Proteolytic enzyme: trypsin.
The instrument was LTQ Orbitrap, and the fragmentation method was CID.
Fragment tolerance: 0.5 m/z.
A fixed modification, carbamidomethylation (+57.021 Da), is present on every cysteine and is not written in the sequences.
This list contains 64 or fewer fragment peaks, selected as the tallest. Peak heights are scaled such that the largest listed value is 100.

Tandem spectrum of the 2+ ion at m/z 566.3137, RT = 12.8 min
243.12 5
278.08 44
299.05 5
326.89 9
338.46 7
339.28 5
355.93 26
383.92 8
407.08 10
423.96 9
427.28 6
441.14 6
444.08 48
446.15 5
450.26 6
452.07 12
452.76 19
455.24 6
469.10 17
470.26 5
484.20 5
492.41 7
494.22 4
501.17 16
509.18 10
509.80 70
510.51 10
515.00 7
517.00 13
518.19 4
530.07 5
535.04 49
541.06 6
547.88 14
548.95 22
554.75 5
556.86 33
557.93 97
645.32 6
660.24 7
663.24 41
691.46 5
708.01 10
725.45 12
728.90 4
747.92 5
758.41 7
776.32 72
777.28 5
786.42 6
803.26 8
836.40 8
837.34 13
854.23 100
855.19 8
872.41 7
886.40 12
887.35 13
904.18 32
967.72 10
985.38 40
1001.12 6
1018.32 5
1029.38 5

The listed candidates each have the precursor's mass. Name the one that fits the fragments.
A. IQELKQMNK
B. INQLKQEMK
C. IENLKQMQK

Option: B; peptide: INQLKQEMK. Matches (b and y ions) = 5 for A, 16 for B and 5 for C.

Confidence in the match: confident
Assigned peaks: {"y_2": 278.08, "b_3": 355.93, "y_3": 407.08, "a_4": 441.14, "b_4-NH3": 452.07, "y_7(2+)": 452.76, "b_4": 469.10, "b_4 M+1": 470.26, "y_8(2+)": 509.80, "y_4": 535.04, "precursor-H2O(2+)": 556.86, "y_5-H2O": 645.32, "y_5": 663.24, "b_6": 725.45, "y_6-H2O": 758.41, "y_6": 776.32, "y_6 M+1": 777.28, "b_7-H2O": 836.40, "b_7-NH3": 837.34, "b_7": 854.23, "b_7 M+1": 855.19, "y_7-H2O": 886.40, "y_7-NH3": 887.35, "y_7": 904.18, "b_8": 985.38, "y_8": 1018.32}